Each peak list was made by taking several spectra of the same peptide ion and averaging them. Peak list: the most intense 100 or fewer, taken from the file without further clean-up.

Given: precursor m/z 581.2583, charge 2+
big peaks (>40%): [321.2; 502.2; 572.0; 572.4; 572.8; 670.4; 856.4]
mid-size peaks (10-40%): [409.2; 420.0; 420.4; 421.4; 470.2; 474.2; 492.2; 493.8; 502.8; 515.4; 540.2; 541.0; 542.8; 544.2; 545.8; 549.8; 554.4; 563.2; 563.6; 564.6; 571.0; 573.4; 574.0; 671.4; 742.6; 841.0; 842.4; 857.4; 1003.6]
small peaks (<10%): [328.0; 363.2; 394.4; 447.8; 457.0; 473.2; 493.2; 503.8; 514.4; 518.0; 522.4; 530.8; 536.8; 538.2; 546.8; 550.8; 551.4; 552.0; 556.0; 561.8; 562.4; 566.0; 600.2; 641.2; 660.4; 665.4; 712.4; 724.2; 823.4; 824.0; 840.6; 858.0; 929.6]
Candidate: ASM[+15.9949]GESYVSSK 0.99
Order taken from the database: S6-Y7, S9-K11
Annotated peaks: 321.2 = y3; 420.4 = y4; 670.4 = y6; 856.4 = y8; 1003.6 = y9; 502.2 = y9^2; 545.8 = y10^2; 363.2 = b4; 492.2 = b5; 474.2 = b5-18; 724.2 = b7-18; 823.4 = b8-18; 572.4 = prec-18^2; 671.4 = y6+i; 857.4 = y8+i

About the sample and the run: Species of origin: Danio rerio. Fragmentation mode: CID. Fragment masses are of low resolution, good to about 0.5 m/z.